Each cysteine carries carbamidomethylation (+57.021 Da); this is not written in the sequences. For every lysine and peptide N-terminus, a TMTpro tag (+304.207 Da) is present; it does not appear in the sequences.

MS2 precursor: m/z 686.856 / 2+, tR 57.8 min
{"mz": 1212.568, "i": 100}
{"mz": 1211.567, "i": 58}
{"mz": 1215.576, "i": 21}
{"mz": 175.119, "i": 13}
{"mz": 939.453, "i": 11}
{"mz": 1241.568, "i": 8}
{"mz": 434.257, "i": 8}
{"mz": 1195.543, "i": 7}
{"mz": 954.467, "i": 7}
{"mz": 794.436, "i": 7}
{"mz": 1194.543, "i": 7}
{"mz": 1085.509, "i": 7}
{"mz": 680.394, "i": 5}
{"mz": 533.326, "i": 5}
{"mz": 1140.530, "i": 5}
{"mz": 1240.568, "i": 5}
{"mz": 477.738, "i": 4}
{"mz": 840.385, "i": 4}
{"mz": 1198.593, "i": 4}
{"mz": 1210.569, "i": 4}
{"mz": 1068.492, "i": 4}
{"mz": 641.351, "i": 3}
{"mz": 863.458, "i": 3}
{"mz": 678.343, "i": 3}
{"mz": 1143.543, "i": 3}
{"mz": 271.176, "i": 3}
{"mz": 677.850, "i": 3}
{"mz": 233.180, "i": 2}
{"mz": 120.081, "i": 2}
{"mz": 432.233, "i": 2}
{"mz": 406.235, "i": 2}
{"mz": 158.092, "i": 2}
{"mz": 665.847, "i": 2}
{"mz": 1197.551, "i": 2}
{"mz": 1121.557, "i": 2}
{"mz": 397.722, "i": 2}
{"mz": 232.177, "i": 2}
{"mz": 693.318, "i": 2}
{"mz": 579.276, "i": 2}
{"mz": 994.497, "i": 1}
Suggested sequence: EVFNCMLR (99%)
Mods: only the fixed ones; Monoisotopic mass: 1371.6964 Da; Protein: CCR4-NOT transcription complex subunit 1 (Cnot1, Q6ZQ08); Residues: 885-892; Species: Mus musculus; Precursor neutral mass: 1371.697 Da
Peak annotations:
* 120.081 = imm(F)
* 158.092 = y1-NH3
* 175.119 = y1
* 271.176 = y2-NH3
* 434.257 = b1
* 533.326 = b2
* 579.276 = y4
* 677.850 = prec-H2O^2+
* 678.343 = prec-NH3^2+
* 680.394 = b3
* 693.318 = y5
* 794.436 = b4
* 840.385 = y6
* 939.453 = y7
* 954.467 = b5
* 1085.509 = b6
* 1198.593 = b7

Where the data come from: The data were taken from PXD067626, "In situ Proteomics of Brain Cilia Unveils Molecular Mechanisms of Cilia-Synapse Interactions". Derived from Mus musculus. Sample conditions: extract: streptavidin-enriched biotinylated proteins; fraction: fraction 8. Proteins were proteolysed with trypsin. Fragmentation technique: HCD.